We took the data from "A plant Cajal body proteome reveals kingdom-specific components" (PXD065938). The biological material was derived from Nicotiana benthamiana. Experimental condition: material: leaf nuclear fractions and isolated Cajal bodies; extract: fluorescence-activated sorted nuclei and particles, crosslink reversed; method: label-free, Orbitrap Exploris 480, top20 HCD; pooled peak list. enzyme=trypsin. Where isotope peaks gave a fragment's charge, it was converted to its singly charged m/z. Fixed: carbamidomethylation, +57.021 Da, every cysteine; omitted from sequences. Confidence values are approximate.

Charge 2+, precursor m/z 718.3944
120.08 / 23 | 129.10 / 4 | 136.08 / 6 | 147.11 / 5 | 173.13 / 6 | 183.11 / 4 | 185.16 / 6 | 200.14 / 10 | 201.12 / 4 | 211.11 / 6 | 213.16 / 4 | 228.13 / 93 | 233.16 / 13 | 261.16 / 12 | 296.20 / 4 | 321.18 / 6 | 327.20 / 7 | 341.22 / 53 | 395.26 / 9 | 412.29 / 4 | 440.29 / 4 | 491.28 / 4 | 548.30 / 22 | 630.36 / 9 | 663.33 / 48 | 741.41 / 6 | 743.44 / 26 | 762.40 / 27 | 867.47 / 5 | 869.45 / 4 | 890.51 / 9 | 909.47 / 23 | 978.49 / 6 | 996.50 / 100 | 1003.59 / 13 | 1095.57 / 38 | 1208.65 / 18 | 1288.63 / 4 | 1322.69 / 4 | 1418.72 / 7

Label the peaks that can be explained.
147.11,y1 +K
321.18,y3 +SS
491.28,y5 +GL
548.30,y6 +G
663.33,y7 +N(deam)
762.40,y8 +V
909.47,y9 +F
996.50,y10 +S
1095.57,y11 +V
1208.65,y12 +L
1322.69,y13 +N
228.13,b2 +IN
341.22,b3 +L
440.29,b4 +V
129.10,y1-H2O
978.49,y10-H2O
211.11,b2-NH3
200.14,a2
412.29,a4
173.13,internal LS-CO
183.11,internal LS-H2O
185.16,internal LV-CO
201.12,internal LS
213.16,internal LV
327.20,internal NLV
120.08,imm F

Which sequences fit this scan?
1) INLVSFVN(deam)GGLSSK: firm, 99%

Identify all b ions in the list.
b2, b3 and b4.

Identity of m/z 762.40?
At m/z 762.40: y8, corresponding to the last 8 residues (VNGGLSSK), charge 1+.

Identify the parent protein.
Guanine nucleotide-binding protein subunit beta-like protein (LOC104238678, A0A1U7XP75, Nicotiana sylvestris), residues 155 to 168; number of other genes with the same peptide: 1.